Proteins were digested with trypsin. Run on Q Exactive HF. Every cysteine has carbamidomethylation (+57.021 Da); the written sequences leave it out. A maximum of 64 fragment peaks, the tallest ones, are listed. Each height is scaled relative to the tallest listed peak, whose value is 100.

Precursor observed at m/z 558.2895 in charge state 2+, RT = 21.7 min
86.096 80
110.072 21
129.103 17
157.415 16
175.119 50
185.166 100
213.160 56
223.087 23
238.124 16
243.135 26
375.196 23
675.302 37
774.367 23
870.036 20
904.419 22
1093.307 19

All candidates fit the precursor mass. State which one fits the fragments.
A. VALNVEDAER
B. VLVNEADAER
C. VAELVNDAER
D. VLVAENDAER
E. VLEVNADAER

VLEVNADAER, labeled E.

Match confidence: 99%
Assignments:
86.096	Imm-L/I
175.119	y1
185.166	a2
213.160	b2
243.135	int. LE
375.196	y3
675.302	y6
774.367	y7